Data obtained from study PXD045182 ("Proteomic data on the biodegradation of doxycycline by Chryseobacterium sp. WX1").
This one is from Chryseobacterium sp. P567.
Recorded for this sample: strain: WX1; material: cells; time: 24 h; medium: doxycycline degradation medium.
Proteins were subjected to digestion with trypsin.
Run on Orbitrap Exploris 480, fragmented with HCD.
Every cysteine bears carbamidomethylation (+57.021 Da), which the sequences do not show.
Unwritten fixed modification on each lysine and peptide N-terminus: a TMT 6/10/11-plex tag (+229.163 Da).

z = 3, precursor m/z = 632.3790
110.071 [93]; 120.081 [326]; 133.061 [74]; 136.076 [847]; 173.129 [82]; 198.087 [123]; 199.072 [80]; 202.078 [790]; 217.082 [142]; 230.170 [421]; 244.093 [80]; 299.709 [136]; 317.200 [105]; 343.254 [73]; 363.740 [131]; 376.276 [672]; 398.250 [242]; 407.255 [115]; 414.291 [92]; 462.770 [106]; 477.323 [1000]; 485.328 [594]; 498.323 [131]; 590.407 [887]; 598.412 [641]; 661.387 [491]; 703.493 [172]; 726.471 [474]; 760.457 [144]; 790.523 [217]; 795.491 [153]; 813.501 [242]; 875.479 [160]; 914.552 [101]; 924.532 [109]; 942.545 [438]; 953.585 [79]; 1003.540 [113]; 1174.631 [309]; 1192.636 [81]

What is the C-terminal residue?
Residue: lysine (K).

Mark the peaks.
136.076 = imm. Y | 199.072 = int(SE-H2O) | 217.082 = int(SE) | 230.170 = whole tag | 343.254 = b1 | 376.276 = y1 | 414.291 = b2 | 477.323 = y2 | 485.328 = b3 | 590.407 = y3 | 598.412 = b4 | 703.493 = y4 | 726.471 = b5 | 790.523 = y5 | 795.491 = b6-H2O | 813.501 = b6 | 914.552 = a7 | 924.532 = b7-H2O | 942.545 = b7 | 953.585 = y6 | 1174.631 = b9-H2O | 1192.636 = b9

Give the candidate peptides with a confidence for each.
IAALQSEYSILTK
Reliability: very high